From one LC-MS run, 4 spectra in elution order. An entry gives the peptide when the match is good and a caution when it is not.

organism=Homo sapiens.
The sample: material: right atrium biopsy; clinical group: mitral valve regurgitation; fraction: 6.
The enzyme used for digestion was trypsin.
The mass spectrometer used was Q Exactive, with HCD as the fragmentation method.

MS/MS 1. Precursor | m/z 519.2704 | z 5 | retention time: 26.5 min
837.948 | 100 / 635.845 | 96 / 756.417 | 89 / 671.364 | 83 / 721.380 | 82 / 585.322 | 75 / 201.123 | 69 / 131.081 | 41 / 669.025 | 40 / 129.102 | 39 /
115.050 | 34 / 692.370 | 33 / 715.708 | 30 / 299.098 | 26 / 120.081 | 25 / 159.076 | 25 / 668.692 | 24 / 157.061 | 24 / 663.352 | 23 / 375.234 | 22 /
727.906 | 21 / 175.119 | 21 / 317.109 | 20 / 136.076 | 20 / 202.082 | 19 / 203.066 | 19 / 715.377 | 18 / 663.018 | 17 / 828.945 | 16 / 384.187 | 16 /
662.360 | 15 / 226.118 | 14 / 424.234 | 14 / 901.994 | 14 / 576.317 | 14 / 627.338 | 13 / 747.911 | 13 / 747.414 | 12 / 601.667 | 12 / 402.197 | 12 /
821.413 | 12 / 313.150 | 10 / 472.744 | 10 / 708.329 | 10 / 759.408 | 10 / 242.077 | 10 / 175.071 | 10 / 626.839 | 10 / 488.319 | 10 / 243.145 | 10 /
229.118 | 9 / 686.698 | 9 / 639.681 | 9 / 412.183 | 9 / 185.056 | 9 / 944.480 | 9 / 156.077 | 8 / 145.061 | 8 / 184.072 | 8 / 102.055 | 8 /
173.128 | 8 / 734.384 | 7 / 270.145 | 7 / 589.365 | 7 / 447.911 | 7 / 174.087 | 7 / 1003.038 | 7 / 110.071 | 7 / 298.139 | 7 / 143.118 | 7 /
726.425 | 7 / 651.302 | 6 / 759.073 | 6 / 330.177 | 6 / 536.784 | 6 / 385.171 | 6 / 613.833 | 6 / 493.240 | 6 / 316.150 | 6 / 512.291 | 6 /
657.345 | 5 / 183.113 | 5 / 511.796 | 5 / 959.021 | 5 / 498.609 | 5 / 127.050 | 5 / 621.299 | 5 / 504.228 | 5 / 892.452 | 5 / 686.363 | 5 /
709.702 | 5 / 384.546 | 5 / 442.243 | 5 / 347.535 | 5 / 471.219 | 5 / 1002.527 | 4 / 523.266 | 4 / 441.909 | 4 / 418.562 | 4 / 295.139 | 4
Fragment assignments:
  175.119 y1 +R
  375.234 y3 +TV
  488.319 y4 +L
  589.365 y5 +T
  726.425 y6 +H
  347.535 y9+++ +GTR
  585.322 y10++ +E
  635.845 y11++ +T
  424.234 y11+++
  671.364 y12++ +A
  447.911 y12+++
  727.906 y13++ +L
  756.417 y14++ +G
  837.948 y15++ +Y
  901.994 y16++ +K
  601.667 y16+++
  959.021 y17++ +N
  639.681 y17+++
  1002.527 y18++ +S
  668.692 y18+++
  692.370 y19+++ +A
  721.380 y20+++ +S
  759.073 y21+++ +I
  115.050 b2 +GG
  202.082 b3 +S
  317.109 b4 +D
  511.796 y9-H2O++
  512.291 y9-NH3++
  576.317 y10-H2O++
  626.839 y11-H2O++
  627.338 y11-NH3++
  662.360 y12-H2O++
  747.414 y14-H2O++
  747.911 y14-NH3++
  828.945 y15-H2O++
  184.072 b3-H2O
  299.098 b4-H2O
  412.183 b5-H2O
  174.087 a3
  127.050 GS-H2O internal
  131.081 SA-CO internal
  145.061 GS internal
  159.076 SA internal
  173.128 IS-CO internal
  175.071 SD-CO internal
  183.113 IS-H2O internal
  185.056 SD-H2O internal
  201.123 IS internal
  203.066 SD internal
  229.118 DI internal
  243.145 NK internal
  298.139 SDI-H2O internal
  316.150 SDI internal
  330.177 SNK internal
  493.240 SNKY internal
  102.055 imm(E)
  110.071 imm(H)
  136.076 imm(Y)
  669.025 y18+++ M+1
  759.408 y21+++ M+1
  1003.038 y18++ M+1
What it could be: {"GGSDISASNKYGLATEGTRHTLTVR with an M+1 precursor": 0.99}

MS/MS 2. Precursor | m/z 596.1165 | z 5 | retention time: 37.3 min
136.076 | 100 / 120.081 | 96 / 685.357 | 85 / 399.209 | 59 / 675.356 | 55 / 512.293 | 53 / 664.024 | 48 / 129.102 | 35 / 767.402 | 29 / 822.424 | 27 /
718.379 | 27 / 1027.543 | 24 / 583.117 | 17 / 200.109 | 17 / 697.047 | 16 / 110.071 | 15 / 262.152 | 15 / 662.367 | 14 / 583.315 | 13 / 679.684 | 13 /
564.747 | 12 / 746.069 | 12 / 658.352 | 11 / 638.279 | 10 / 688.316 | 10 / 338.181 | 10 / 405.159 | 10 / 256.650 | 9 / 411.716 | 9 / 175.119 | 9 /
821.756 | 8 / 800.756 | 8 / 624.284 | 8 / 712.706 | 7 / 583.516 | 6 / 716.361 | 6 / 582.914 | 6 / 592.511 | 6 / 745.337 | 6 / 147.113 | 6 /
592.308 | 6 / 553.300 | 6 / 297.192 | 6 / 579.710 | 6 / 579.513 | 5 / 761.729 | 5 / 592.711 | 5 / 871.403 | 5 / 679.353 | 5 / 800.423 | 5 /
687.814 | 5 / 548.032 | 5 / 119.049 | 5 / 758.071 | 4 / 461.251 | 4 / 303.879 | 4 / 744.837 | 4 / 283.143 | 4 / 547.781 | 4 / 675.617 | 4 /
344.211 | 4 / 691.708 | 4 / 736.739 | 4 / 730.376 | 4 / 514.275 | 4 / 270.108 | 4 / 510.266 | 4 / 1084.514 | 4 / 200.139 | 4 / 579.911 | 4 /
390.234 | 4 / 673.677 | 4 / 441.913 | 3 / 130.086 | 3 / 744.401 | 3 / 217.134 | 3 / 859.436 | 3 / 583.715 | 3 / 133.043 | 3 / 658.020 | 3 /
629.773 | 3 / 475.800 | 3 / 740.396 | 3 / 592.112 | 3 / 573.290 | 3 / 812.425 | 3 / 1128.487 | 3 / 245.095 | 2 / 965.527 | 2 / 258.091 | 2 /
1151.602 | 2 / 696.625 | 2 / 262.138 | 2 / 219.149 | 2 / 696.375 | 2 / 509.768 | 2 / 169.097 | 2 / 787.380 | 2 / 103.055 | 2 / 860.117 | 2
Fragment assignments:
  175.119 y1 +R
  262.152 y2 +S
  399.209 y3 +H
  200.109 y3++
  512.293 y4 +L
  256.650 y4++
  675.356 y5 +Y
  338.181 y5++
  822.424 y6 +F
  411.716 y6++
  461.251 y7++ +V
  685.357 b18+++
  718.379 b19+++ +V
  767.402 b20+++ +F
  821.756 b21+++ +Y
  258.091 b2-H2O
  582.914 precursor-CH4SO^5
  592.112 precursor-H2O^5
  592.308 precursor-NH3^5
  270.108 PGD internal
  110.071 imm(H)
  120.081 imm(F)
  136.076 imm(Y)
  583.117 precursor-CH4SO^5 M+1
  583.315 precursor-CH4SO^5 M+2
  583.516 precursor-CH4SO^5 M+3
  592.511 precursor-NH3^5 M+1
  592.711 precursor-NH3^5 M+2
What it could be: {"QM[Oxidation]SLLLRRPPGREAYPGDVFYLHSR with an M+2 precursor": 0.80, "QMSLLLRRPPGREAYP[Oxidation]GDVFYLHSR with an M+2 precursor": 0.05, "QMSLLLRRPP[Oxidation]GREAYPGDVFYLHSR with an M+2 precursor": 0.05}

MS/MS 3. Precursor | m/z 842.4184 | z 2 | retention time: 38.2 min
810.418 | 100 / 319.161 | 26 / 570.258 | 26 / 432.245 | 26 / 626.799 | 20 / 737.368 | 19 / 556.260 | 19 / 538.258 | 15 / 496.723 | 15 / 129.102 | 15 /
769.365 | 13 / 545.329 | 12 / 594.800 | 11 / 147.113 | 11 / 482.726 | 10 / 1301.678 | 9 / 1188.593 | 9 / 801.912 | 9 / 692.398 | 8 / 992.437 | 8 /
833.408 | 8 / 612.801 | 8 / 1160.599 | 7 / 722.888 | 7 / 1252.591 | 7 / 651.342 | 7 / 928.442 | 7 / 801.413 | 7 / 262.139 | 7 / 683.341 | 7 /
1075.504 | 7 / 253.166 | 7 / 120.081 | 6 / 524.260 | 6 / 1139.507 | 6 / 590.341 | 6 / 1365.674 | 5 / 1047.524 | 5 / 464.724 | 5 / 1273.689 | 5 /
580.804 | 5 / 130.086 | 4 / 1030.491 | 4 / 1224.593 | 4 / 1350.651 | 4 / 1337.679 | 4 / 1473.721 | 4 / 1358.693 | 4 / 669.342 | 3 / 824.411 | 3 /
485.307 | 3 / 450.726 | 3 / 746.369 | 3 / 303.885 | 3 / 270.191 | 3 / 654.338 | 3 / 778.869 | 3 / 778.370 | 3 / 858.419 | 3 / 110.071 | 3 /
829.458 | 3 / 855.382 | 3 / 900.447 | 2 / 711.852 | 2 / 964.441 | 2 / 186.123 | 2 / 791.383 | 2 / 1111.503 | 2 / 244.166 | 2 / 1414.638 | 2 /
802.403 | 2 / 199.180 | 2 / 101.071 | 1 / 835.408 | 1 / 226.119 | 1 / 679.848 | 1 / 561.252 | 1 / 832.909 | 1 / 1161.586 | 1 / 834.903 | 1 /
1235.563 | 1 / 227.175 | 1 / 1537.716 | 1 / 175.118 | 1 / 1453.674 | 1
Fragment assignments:
  147.113 y1 +K
  262.139 y2 +D
  319.161 y3 +G
  432.245 y4 +L
  545.329 y5 +L
  692.398 y6 +F
  829.458 y7 +H
  1047.524 y8 +W[Dioxidation]
  1414.638 y11 +YGM[Oxidation]
  270.191 b2 +LR
  855.382 b6
  992.437 b7 +H
  496.723 b7++
  1139.507 b8 +F
  570.258 b8++
  1252.591 b9 +L
  626.799 b9++
  1365.674 b10 +L
  683.341 b10++
  711.852 b11++ +G
  1537.716 b12 +D
  769.365 b12++
  129.102 y1-H2O
  130.086 y1-NH3
  1030.491 y8-NH3
  1350.651 y11-CH4SO
  253.166 b2-NH3
  791.383 b6-CH4SO
  928.442 b7-CH4SO
  1075.504 b8-CH4SO
  561.252 b8-H2O++
  1188.593 b9-CH4SO
  1235.563 b9-NH3
  1301.678 b10-CH4SO
  1358.693 b11-CH4SO
  1473.721 b12-CH4SO
  964.441 a7
  1224.593 a9
  1337.679 a10
  810.418 precursor-CH4SO++
  833.408 precursor-H2O++
  199.180 LL-CO internal
  227.175 LL internal
  110.071 imm(H)
  120.081 imm(F)
What it could be: {"LRYGM[Oxidation]W[Dioxidation]HFLLGDK": 0.90}

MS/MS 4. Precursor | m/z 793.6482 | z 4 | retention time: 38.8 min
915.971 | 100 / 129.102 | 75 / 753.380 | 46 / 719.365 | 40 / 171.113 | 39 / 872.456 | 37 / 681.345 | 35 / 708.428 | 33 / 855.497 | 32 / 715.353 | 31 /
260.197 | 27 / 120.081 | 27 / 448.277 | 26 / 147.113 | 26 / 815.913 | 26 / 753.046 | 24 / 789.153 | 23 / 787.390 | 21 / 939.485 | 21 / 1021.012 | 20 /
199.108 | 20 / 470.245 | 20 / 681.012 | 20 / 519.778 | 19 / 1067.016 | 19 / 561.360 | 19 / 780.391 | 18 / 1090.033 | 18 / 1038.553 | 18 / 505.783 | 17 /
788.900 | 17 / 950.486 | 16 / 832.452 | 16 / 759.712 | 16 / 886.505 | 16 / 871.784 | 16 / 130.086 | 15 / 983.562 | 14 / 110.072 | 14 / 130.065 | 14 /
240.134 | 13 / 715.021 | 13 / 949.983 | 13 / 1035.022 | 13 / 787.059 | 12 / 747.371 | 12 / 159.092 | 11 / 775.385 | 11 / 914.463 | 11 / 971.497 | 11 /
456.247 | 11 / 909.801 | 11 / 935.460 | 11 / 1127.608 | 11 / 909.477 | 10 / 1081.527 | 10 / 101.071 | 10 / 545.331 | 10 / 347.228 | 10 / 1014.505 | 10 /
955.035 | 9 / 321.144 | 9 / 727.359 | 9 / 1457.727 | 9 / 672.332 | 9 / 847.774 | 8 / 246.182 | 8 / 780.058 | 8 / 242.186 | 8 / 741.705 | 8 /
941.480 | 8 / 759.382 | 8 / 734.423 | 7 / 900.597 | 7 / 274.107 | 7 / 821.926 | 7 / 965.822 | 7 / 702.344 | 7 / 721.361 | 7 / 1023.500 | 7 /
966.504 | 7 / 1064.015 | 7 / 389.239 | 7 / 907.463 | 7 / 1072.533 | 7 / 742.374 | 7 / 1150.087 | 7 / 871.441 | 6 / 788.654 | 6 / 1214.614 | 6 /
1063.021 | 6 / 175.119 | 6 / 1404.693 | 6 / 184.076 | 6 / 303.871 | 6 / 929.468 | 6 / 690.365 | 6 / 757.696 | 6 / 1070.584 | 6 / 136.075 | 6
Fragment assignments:
  147.113 y1 +K
  246.182 y2 +V
  347.228 y3 +T
  448.277 y4 +T
  561.360 y5 +I
  708.428 y6 +F
  855.497 y7 +F
  983.562 y8 +Q
  1070.584 y9 +S
  1127.608 y10 +G
  821.926 y15++
  914.463 y17++ +NA
  949.983 y18++ +A
  1023.500 y19++ +M[Oxidation]
  1067.016 y20++ +S
  242.186 b2 +LK
  939.485 b8
  470.245 b8++
  1038.553 b9 +V
  519.778 b9++
  672.332 b12++ +SM[Oxidation]A
  129.102 y1-H2O
  130.086 y1-NH3
  1014.505 y19-H2O++
  1035.022 y20-CH4SO++
  788.900 precursor-H2O++++
  101.071 imm(Q)
  110.072 imm(H)
  120.081 imm(F)
  136.075 imm(Y)
  159.092 imm(W)
  789.153 precursor-H2O++++ M+1
  950.486 y18++ M+1
What it could be: {"LKHYGPGWVSM[Oxidation]ANAGKDTNGSQFFITTVK with an M+1 precursor": 0.99}